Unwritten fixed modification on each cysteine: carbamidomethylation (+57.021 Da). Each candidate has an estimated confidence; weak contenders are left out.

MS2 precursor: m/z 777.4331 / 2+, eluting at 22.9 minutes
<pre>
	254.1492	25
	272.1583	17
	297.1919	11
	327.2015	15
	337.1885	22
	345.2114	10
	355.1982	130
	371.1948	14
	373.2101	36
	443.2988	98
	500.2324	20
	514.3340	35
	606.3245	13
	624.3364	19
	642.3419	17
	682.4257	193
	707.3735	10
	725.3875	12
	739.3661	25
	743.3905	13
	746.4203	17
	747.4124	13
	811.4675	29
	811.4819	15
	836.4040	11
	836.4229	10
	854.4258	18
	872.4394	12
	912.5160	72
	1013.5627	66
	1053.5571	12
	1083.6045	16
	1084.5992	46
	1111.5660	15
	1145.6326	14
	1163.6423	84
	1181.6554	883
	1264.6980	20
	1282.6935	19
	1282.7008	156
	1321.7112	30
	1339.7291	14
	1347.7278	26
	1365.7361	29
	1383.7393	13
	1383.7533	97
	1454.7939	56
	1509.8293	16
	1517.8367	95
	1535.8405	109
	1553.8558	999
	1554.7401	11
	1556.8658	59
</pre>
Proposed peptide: VATTPATTEPAAPAKK
Probability correct: 0.99
Theoretical neutral mass: 1552.8461 Da | Mass error: +3.6 ppm | Matched intensity: 85% | Bonds covered: 11 of 15 | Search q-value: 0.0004 | Protein: DUF1573 domain-containing protein (D1632_06425, A0A3M7LBB2) | Protein's organism: Chryseobacterium nematophagum | Peptide ends: one end was not made by the enzyme
Ions assigned: [(1553.8558, "parent"), (1181.6554, "y12"), (682.4257, "y7"), (1282.7008, "y13"), (355.1982, "b4-H2O"), (443.2988, "y4"), (1383.7533, "y14"), (1163.6423, "y12-H2O"), (912.5160, "y9"), (1013.5627, "y10"), (1454.7939, "y15"), (1084.5992, "y11"), (373.2101, "b4"), (514.3340, "y5"), (1365.7361, "y14-H2O"), (811.4675, "y8"), (254.1492, "b3-H2O"), (337.1885, "internal-PAAP"), (1264.6980, "y13-H2O"), (500.2324, "internal-PATTE"), (624.3364, "b7-H2O"), (854.4258, "b9-H2O"), (272.1583, "b3"), (642.3419, "b7"), (1111.5660, "b12"), (371.1948, "internal-ATTP"), (743.3905, "b8"), (872.4394, "b9"), (725.3875, "b8-H2O"), (297.1919, "internal-PAK"), (345.2114, "a4")]

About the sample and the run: Sample source (organism): Chryseobacterium nematophagum. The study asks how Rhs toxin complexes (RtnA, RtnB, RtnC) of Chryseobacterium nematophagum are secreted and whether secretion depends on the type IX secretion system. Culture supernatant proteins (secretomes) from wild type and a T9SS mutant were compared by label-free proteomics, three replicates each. Experimental condition: material: culture supernatant (secreted proteins); time: overnight culture; extract: TCA precipitation. The peptides come from proteins digested with trypsin. MS instrument: timsTOF HT.